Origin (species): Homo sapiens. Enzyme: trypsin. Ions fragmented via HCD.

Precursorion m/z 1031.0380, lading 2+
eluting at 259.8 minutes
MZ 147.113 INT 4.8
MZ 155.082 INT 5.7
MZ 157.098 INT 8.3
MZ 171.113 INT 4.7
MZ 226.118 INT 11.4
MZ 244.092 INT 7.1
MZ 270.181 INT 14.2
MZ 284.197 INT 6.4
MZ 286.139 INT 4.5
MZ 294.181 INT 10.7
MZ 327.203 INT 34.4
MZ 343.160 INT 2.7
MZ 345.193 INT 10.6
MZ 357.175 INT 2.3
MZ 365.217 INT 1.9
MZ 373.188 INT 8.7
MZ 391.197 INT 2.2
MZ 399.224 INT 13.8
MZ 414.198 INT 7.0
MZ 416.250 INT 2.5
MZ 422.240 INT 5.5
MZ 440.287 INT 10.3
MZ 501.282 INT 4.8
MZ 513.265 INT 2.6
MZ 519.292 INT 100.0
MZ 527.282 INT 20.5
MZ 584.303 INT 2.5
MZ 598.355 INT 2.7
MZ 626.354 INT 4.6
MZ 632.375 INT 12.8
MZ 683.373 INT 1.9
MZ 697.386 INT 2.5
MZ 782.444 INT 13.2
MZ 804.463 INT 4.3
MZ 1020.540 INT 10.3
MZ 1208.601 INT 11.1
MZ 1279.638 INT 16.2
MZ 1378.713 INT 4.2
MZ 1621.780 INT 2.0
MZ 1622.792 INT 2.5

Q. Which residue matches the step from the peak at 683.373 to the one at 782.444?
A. Taking the difference yields 99.071, in agreement with valine (V), residue mass 99.068.

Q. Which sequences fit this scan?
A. (+43.01)-IIGLDQVAGMSETALPGAFK [near certain, 99%]

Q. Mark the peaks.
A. y1 (147.113); y2 (294.181); y3 (365.217); y4 (422.240); y5 (519.292); y6 (632.375); y8 (804.463); y10 (1020.540); y12 (1208.601); y13 (1279.638); y14 (1378.713); y16 (1621.780); b1 (157.098); b2 (270.181); b3 (327.203); b4 (440.287); b6 (683.373); b7 (782.444); internal-PG (155.082); internal-IG (171.113); internal-PGA (226.118); internal-DQ (244.092); internal-IGL (284.197); internal-GLD (286.139); internal-DQV (343.160); internal-LDQ (357.175); internal-PGAF (373.188); internal-IGLD (399.224); internal-GLDQ (414.198); y16 isotope (1622.792)

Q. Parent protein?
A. Myosin-9 (MYH9, P35579), residues 618 to 637.

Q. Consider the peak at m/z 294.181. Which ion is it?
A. The peak at m/z 294.181 is y2: the last 2 residues (FK), charge 1+.

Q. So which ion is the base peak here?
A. The ion y5 gives the peak at m/z 519.292; it corresponds to the last 5 residues (PGAFK), charge 1+.